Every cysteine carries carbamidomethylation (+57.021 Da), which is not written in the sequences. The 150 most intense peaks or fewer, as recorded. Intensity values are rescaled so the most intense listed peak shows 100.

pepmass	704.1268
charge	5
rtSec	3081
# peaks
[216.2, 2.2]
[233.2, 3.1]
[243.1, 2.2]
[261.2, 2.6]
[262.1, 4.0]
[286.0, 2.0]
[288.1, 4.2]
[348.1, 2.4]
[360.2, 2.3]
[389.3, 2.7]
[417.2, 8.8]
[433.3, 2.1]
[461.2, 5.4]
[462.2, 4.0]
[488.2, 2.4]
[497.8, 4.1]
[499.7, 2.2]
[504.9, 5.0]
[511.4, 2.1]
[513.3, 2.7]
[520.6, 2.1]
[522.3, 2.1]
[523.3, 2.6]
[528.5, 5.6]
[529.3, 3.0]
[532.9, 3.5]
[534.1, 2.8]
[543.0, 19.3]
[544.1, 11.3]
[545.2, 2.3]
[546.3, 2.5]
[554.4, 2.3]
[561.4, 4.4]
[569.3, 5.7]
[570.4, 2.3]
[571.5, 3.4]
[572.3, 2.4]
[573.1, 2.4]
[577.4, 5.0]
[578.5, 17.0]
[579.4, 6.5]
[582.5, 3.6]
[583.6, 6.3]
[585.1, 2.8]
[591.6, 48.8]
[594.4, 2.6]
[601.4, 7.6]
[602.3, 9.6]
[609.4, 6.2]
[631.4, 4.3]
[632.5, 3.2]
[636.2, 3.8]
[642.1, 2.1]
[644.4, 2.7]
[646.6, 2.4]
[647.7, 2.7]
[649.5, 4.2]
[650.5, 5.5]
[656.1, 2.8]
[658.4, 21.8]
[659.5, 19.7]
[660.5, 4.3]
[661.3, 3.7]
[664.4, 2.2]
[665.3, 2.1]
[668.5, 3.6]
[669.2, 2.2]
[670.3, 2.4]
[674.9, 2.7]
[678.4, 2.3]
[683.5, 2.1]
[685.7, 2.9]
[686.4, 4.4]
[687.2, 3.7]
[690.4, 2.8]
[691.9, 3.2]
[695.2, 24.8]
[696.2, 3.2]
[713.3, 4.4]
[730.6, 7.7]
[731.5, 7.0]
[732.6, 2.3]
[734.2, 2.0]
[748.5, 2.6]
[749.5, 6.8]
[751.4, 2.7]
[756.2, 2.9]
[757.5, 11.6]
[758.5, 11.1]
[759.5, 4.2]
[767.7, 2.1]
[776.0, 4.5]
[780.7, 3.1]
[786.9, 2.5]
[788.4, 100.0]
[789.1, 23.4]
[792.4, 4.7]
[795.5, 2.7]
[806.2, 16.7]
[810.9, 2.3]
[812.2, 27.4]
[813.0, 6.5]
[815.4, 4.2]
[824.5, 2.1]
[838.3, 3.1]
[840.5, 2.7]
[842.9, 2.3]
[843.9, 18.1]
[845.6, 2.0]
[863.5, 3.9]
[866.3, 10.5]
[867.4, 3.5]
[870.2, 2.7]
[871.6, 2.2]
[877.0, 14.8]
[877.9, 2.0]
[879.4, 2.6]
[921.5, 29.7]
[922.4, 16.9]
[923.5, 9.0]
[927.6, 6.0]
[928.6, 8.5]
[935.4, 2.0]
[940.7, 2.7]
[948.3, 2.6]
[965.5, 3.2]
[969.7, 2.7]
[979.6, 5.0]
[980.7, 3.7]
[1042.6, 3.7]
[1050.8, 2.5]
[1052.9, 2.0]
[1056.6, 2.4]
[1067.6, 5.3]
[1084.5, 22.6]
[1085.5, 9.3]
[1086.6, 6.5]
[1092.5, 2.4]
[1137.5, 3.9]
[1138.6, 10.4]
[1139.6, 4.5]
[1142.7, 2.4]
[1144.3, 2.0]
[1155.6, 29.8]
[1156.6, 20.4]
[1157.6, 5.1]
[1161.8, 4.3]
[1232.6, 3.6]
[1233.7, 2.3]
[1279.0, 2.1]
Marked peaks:
* 261.2 = b2
* 417.2 = b4
* 543.0 = b9^2
* 577.4 = b5
* 578.5 = b10^2
* 591.6 = b16^3
* 658.4 = y6-H2O
* 678.4 = b6
* 788.4 = y22^3
* 792.4 = b7
* 812.2 = y23^3
* 866.3 = y24^3
* 921.5 = b8
* 922.4 = b8+i
* 1084.5 = b9
* 1085.5 = b9+i
* 1138.6 = b10-NH3
* 1139.6 = b10-NH3+i
* 1155.6 = b10
* 1156.6 = b10+i
ID: IFGVCTNEYAPFDGTVVHVEHGCGGHSDVVEK
Match confidence: fairly high, 90%
Mods: only the fixed ones | Molecular formula: C153H226N42O50S2 | Theoretical neutral mass: 3515.5874 Da | Explained intensity: 42% | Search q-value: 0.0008 | Taxon: Cutibacterium granulosum | Observed mass: 3515.598 Da

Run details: The sample was sourced from Cutibacterium granulosum DSM 20700. For digestion, trypsin was used. Fragmentation was carried out by CID, with Orbitrap Fusion Lumos as the instrument. MS2 resolution: low (0.5 m/z tolerance).